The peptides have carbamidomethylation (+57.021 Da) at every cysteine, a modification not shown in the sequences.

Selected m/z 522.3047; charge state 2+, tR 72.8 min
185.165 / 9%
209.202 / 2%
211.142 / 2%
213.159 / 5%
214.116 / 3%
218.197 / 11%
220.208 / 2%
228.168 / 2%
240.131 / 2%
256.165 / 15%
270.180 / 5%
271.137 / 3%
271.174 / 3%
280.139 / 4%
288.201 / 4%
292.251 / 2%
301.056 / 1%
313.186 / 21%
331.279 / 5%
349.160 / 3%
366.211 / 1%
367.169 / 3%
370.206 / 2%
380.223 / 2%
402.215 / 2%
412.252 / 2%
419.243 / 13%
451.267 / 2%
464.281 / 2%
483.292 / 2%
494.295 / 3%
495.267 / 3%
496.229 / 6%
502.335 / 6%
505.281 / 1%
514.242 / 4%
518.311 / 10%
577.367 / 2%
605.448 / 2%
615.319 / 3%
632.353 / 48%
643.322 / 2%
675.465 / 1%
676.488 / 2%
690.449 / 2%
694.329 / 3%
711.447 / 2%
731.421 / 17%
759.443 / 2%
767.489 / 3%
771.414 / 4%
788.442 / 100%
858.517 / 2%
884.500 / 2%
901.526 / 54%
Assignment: [+43.0058]-VLGVNVMLR
Conf.: 0.99
Calculated monoisotopic mass: 1042.5957 Da
Bond coverage: 7 of 8
Organism: Homo sapiens
Explained peaks:
y7: 788.442
y8: 901.526
y5: 632.353
b3: 313.186
y6: 731.421
b2: 256.165
y3: 419.243
y4: 518.311
int(LGV): 270.180
y7-NH3: 771.414
y2: 288.201
y2-NH3: 271.174
int(VN): 214.116
int(GVN): 271.137
y8-NH3: 884.500
b4: 412.252
int(GVNV): 370.206
y8^2+: 451.267
y3-NH3: 402.215
a2: 228.168
y6^2+: 366.211

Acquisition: Organism: Homo sapiens. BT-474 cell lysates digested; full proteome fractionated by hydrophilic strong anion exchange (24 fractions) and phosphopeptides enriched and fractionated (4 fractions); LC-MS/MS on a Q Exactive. Recorded for this sample: strain: BT-474; material: cultured breast cancer cells; extract: full proteome, hydrophilic strong anion exchange fractionation; fraction: 2. The digesting enzyme was trypsin. Ions fragmented via HCD.